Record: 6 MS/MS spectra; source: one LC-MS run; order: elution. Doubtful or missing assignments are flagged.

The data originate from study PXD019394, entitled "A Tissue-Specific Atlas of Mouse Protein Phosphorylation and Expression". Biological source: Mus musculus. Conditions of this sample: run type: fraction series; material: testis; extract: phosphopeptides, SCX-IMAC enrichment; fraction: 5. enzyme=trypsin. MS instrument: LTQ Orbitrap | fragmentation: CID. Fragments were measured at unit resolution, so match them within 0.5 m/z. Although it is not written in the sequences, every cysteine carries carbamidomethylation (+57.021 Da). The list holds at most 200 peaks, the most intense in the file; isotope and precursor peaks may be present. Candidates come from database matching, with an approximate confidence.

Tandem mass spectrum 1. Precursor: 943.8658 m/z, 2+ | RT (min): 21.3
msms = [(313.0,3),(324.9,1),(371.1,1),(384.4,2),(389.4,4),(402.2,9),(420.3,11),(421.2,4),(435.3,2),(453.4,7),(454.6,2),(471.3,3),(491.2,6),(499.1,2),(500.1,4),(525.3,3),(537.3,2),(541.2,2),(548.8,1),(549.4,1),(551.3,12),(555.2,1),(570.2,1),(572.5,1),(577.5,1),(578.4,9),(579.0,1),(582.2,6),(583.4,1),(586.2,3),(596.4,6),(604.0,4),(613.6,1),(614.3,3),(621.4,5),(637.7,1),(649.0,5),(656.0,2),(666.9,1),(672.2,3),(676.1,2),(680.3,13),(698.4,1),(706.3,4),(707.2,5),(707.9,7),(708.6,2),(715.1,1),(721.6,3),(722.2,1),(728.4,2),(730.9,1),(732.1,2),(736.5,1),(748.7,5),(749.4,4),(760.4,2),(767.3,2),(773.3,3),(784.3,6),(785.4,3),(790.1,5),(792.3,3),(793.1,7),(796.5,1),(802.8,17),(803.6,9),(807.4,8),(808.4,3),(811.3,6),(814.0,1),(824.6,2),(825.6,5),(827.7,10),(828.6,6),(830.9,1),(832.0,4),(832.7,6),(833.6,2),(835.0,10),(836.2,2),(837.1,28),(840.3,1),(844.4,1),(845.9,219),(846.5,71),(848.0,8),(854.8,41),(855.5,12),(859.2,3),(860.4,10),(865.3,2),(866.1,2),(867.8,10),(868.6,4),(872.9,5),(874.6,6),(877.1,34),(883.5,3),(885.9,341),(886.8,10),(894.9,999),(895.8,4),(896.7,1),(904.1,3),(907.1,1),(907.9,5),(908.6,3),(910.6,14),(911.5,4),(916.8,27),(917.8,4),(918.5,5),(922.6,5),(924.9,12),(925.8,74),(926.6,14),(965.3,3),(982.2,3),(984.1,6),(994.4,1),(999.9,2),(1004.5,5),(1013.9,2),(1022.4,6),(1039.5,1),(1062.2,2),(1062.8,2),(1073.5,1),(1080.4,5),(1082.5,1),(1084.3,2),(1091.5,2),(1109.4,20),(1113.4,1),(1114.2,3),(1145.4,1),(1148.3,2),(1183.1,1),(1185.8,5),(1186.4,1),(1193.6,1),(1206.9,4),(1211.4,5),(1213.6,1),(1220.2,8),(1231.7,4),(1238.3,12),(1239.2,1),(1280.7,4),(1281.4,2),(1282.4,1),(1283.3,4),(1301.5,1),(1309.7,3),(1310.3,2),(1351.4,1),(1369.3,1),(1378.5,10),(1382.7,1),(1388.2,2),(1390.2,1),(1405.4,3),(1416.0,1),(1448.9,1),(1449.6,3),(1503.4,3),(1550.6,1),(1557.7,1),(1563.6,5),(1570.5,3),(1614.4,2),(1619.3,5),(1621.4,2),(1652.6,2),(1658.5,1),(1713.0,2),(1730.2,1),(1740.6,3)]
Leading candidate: S[Phospho]RTGS[Phospho]ESSQTGASATSGR
Certainty: 25%
Could also be: SRT[Phospho]GS[Phospho]ESSQTGASATSGR (prob. 10%); S[Phospho]RT[Phospho]GSESSQTGASATSGR (prob. 10%)
The doubt is over which residue is modified.
Ions assigned (best match): 894.9 = parent-H3PO4++, 837.1 = a7

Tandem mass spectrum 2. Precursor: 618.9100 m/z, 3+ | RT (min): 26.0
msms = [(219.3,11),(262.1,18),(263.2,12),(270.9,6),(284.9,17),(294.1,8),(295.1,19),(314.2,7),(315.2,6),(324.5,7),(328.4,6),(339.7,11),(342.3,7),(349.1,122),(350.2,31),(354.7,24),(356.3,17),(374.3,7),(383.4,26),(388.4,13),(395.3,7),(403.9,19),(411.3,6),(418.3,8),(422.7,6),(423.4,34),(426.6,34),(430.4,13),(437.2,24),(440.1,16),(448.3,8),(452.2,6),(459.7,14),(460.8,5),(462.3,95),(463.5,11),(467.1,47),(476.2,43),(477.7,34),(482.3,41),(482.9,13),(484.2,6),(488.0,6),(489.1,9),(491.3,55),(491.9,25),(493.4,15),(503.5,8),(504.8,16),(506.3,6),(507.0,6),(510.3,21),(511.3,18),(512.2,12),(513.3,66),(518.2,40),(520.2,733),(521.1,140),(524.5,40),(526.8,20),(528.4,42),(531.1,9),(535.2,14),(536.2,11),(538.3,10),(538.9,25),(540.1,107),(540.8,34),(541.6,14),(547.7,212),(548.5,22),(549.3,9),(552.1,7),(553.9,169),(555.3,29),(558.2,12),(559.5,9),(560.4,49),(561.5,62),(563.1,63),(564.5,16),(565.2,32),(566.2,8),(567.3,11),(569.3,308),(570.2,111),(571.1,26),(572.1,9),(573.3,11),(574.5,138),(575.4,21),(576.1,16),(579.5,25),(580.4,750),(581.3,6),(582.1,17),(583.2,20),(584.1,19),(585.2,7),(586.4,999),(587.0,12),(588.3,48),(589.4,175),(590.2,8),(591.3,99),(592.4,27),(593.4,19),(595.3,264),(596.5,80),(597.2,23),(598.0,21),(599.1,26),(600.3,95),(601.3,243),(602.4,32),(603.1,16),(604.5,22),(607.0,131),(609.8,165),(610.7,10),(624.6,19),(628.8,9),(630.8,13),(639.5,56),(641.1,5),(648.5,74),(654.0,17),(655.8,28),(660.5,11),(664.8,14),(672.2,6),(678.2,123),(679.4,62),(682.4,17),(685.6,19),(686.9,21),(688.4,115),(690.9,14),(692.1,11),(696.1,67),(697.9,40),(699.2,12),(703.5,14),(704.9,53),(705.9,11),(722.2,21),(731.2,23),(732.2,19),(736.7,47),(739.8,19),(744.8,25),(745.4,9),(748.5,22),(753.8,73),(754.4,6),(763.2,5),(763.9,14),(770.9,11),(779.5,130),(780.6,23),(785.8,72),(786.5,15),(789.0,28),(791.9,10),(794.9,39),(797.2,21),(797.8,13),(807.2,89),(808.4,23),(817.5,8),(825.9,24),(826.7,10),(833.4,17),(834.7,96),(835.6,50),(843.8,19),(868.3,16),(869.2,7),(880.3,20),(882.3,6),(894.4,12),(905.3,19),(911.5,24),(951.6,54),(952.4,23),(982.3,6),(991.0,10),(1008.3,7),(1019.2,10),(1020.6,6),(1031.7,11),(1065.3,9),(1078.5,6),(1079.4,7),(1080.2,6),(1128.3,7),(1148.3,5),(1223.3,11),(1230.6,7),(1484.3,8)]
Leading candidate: APESKS[Phospho]GS[Phospho]GSESELSSR
Certainty: 45%
Could also be: APESKSGS[Phospho]GS[Phospho]ESELSSR (prob. 20%); APES[Phospho]KSGS[Phospho]GSESELSSR (prob. 15%); APESKS[Phospho]GSGS[Phospho]ESELSSR (prob. 10%)
The doubt is over which residue is modified.
Ions assigned (best match): 586.4 = parent-H3PO4+++, 580.4 = b11-H2O++, 520.2 = y14+++, 595.3 = y16+++, 589.4 = b11++, 779.5 = y14++, 678.2 = y6, 349.1 = y3, 688.4 = b13-H2O++, 540.1 = b11-H3PO4++, 591.3 = y5, 834.7 = y15-H2O++, 462.3 = y4, 807.2 = y7, 648.5 = b13-H3PO4++, 753.8 = b14++, 513.3 = b5, 679.4 = y6 M+1, 704.9 = b14-H3PO4++, 588.3 = y11++, 794.9 = y15-H3PO4++, 350.2 = y3 M+1, 592.4 = y5 M+1, 808.4 = y7 M+1, 748.5 = b15-H3PO4++, 686.9 = y13-H3PO4++, 463.5 = y4 M+1

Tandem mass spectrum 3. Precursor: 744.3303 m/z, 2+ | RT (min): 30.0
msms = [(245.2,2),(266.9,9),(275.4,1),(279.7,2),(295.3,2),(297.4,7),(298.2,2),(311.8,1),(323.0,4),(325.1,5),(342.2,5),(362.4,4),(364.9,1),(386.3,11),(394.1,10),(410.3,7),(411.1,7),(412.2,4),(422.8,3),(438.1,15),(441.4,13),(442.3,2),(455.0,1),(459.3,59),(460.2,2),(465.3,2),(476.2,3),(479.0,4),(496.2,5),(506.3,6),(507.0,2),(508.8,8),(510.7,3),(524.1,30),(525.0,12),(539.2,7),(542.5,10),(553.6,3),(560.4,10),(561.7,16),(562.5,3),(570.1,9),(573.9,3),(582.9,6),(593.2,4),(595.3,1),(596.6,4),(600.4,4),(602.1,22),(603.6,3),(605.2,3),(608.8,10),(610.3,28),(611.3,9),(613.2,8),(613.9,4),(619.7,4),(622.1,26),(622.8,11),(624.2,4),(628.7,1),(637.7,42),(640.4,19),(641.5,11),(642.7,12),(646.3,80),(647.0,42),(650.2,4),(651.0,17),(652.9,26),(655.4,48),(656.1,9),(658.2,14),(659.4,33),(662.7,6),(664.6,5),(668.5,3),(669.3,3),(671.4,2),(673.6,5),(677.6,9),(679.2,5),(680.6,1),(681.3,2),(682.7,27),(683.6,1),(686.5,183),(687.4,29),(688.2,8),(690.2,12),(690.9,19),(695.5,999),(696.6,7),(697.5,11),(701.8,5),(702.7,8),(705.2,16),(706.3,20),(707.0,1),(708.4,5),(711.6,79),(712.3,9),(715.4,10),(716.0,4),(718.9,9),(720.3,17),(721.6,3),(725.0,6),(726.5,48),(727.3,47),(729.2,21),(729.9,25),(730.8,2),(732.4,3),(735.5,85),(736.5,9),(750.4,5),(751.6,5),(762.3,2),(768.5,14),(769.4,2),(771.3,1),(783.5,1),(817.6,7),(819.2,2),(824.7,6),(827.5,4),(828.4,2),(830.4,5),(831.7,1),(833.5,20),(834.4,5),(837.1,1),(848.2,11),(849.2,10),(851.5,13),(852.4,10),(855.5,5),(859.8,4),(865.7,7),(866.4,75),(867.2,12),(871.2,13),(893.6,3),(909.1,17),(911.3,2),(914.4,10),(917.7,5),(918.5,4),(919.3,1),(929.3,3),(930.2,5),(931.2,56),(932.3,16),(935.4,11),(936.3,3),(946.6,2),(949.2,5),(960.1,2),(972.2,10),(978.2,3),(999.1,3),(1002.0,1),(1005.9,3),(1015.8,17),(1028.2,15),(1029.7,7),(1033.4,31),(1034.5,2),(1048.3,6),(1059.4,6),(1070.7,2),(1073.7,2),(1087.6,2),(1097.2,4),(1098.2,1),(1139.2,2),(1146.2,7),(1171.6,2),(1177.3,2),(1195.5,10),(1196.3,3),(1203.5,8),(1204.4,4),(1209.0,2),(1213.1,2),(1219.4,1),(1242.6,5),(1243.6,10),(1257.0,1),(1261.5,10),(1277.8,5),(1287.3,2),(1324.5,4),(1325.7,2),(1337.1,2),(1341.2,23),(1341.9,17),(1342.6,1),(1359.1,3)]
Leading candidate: LGNGLS[Phospho]PET[Phospho]PSKK
Certainty: 95%
Ions assigned: 695.5 = parent-H3PO4++, 735.5 = parent-H2O++, 866.4 = y7, 459.3 = y4, 931.2 = b9-H3PO4, 659.4 = y11++, 1033.4 = y8, 524.1 = b6-H3PO4, 610.3 = y11-H3PO4++, 932.3 = b9-H3PO4 M+1, 525.0 = b6-H3PO4 M+1, 460.2 = y4 M+1, 1034.5 = y8 M+1

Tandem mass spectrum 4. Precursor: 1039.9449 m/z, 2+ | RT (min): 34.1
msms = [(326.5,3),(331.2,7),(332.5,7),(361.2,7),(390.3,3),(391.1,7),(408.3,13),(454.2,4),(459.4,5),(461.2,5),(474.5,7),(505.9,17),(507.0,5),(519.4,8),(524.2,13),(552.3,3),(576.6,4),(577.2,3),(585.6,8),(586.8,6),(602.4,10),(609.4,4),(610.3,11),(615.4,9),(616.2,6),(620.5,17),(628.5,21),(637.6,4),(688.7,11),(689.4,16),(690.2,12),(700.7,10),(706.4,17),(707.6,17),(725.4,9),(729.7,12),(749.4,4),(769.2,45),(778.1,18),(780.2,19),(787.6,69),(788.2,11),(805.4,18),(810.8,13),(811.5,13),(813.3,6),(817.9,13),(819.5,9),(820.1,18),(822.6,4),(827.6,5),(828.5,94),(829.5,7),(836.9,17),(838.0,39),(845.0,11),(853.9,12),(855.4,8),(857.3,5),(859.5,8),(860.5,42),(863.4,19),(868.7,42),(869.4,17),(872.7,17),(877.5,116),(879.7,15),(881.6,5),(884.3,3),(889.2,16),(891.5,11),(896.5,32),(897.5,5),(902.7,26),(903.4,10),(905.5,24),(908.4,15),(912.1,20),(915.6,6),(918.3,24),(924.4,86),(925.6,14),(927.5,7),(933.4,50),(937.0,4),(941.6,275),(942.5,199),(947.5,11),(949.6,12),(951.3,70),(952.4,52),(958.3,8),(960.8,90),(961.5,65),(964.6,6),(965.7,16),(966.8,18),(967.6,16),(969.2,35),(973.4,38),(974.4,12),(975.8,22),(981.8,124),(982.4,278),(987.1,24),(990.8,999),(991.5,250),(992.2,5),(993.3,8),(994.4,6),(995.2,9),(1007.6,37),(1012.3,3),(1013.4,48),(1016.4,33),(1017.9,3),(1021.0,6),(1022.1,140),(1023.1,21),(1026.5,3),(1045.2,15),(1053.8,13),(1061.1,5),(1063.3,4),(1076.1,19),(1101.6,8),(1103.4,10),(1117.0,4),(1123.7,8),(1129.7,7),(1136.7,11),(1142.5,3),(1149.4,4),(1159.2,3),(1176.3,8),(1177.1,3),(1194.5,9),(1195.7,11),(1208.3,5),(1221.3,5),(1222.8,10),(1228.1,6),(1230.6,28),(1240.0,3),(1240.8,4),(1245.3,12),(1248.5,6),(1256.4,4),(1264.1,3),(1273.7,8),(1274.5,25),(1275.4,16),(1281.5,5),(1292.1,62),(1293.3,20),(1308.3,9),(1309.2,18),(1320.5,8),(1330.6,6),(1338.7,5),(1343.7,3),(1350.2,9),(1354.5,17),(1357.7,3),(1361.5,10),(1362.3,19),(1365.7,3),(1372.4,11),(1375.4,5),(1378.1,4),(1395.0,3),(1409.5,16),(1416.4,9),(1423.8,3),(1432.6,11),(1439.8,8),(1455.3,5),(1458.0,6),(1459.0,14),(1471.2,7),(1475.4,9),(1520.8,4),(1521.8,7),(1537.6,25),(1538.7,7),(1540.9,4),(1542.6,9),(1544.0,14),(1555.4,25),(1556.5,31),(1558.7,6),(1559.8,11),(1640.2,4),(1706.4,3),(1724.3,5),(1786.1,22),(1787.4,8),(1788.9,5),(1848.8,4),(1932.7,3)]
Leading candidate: TGS[Phospho]PTPSNQLNDS[Phospho]PTFKK
Certainty: 75%
Could also be: TGS[Phospho]PTPSNQLNDSPT[Phospho]FKK (prob. 10%)
The doubt is over which residue is modified.
Ions assigned (best match): 990.8 = parent-H3PO4++, 877.5 = y15++, 828.5 = y15-H3PO4++, 960.8 = y16++, 933.4 = b9-NH3, 1016.4 = y8, 1556.5 = b14, 1274.5 = b12-H2O, 1537.6 = y13-H2O, 1275.4 = b12-H2O M+1, 1538.7 = y13-H2O M+1

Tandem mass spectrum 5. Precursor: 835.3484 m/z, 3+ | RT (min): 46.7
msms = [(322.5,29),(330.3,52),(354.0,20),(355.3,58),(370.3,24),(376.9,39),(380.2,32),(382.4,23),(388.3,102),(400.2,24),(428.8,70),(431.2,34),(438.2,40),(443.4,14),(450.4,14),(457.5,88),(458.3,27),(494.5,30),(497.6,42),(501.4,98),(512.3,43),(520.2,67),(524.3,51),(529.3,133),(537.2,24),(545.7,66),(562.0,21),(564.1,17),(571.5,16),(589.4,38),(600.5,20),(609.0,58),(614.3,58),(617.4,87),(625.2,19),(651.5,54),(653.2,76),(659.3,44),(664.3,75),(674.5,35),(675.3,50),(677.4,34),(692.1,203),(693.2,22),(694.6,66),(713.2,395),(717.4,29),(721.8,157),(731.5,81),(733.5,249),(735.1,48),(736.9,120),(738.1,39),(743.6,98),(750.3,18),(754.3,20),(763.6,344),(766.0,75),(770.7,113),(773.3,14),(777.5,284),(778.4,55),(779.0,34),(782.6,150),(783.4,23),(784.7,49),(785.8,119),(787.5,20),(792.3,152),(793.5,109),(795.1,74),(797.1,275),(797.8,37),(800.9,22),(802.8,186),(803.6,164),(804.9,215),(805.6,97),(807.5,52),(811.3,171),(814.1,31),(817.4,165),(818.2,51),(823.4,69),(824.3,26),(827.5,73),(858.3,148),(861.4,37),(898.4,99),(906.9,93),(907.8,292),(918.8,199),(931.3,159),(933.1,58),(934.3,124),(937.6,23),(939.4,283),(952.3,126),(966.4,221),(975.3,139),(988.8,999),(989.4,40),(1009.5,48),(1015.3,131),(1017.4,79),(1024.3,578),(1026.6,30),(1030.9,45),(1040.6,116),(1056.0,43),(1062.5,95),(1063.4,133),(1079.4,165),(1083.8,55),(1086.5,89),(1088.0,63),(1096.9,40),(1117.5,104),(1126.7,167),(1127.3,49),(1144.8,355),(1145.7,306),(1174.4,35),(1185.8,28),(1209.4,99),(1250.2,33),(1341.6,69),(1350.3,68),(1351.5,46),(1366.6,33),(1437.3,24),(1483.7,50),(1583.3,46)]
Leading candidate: SELQAYIEQCQDS[Phospho]PTS[Phospho]GKFR
Certainty: 55%
Could also be: SELQAYIEQCQDS[Phospho]PT[Phospho]SGKFR (prob. 35%)
The doubt is over which residue is modified.
Ions assigned (best match): 988.8 = y15++, 1024.3 = y16++, 713.2 = y11-H2O++ or y11-NH3++, 1144.8 = y18++, 763.6 = y18+++, 939.4 = y15-H3PO4++, 733.5 = b12++, 692.1 = b6, 802.8 = parent-H3PO4+++, 721.8 = y11++, 975.3 = y16-H3PO4++, 529.3 = b5, 934.3 = b8, 736.9 = y12-H3PO4++, 785.8 = y12++, 1209.4 = y19++, 501.4 = a5, 805.6 = b7, 1062.5 = b9, 906.9 = y14++ or b15-H2O++, 1088.0 = y17++, 330.3 = b3, 675.3 = b6-NH3, 677.4 = y6-H3PO4, 693.2 = b6 M+1

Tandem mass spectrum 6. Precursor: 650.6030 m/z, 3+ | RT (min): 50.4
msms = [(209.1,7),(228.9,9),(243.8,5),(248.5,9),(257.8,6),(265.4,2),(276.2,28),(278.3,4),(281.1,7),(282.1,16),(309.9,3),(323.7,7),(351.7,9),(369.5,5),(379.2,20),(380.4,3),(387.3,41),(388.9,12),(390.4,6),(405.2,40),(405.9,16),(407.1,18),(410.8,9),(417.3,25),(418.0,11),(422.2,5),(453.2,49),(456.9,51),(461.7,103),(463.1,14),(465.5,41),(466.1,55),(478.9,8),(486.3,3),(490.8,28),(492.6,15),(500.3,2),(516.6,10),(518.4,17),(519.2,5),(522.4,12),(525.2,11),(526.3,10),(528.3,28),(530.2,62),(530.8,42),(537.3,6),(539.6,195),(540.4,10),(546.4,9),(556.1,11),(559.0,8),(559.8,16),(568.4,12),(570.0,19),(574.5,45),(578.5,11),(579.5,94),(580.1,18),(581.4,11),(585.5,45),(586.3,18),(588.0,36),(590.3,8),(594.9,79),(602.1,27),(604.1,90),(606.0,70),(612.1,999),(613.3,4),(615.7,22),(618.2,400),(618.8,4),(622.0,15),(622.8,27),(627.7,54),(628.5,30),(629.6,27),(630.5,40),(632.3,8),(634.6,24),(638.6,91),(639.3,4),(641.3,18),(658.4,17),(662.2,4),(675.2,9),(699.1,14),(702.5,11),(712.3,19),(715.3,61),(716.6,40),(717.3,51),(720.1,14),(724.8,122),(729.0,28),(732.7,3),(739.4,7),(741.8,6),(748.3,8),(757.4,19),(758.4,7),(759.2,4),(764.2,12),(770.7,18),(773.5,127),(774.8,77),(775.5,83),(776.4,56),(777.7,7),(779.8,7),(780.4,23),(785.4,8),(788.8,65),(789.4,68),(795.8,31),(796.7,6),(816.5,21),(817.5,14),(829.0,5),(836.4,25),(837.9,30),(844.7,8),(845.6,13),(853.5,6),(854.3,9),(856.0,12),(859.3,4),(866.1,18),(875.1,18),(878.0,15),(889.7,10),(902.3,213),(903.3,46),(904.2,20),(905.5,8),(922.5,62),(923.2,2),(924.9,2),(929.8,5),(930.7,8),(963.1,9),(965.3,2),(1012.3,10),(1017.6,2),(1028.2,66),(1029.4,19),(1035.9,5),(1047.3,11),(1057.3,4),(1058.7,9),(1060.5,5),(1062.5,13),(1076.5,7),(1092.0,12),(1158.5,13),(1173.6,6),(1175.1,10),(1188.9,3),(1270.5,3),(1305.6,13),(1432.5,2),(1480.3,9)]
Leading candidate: SRYSSS[Phospho]S[Phospho]LFEQLEEK
Certainty: 20%
Could also be: SRYS[Phospho]SS[Phospho]SLFEQLEEK (prob. 15%); SRYSS[Phospho]S[Phospho]SLFEQLEEK (prob. 10%); SRYS[Phospho]SSS[Phospho]LFEQLEEK (prob. 10%)
The doubt is over which residue is modified.
Ions assigned (best match): 618.2 = parent-H3PO4+++, 902.3 = b14++, 539.6 = b9-H3PO4++, 773.5 = b12++, 724.8 = b12-H3PO4++, 461.7 = y7++, 579.5 = b9-H2O++, 604.1 = b10-H3PO4++, 775.5 = y6, 1028.2 = b8, 788.8 = b13-H3PO4++, 922.5 = y7, 387.3 = y3-H2O, 405.2 = y3, 837.9 = b13++, 729.0 = y11++, 276.2 = y2, 602.1 = y9++, 379.2 = a3, 1029.4 = b8 M+1